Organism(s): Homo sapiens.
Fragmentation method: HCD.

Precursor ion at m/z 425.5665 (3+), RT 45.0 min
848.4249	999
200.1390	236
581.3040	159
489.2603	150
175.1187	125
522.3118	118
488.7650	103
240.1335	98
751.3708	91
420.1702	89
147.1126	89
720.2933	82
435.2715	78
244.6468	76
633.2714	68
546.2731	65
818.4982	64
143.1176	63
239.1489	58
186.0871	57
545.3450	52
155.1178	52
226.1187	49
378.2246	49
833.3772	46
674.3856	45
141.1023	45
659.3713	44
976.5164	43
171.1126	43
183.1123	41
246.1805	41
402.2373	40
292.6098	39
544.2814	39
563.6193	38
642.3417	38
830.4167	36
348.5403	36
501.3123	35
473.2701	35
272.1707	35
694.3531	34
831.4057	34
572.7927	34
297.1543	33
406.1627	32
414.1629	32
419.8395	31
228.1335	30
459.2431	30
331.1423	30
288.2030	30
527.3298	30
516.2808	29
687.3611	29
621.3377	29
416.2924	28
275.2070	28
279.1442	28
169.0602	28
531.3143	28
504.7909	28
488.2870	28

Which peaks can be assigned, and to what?
175.1187: y1; 288.2030: y2; 435.2715: y3; 694.3531: y6; 751.3708: y7; 848.4249: y8; 976.5164: y9; 488.7650: y9 2+; 581.3040: y11 2+; 171.1126: b2; 830.4167: y8-H2O; 831.4057: y8-NH3; 544.2814: y10-NH3 2+; 572.7927: y11-NH3 2+; 621.3377: b7-NH3; 143.1176: a2; 186.0871: GQ internal; 414.1629: PGGSD internal

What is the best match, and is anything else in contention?
LGQKPGGSDFLR - 99%

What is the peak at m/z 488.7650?
The peak at m/z 488.7650 comes from y9 2+, that is, the last 9 residues (KPGGSDFLR), charge 2+.

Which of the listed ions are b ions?
b2.

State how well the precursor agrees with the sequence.
Calculated m/z 425.5666 implies an error of -0.2 ppm.

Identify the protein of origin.
cAMP-regulated phosphoprotein 19 (ARPP19, P56211), residues 39 to 50.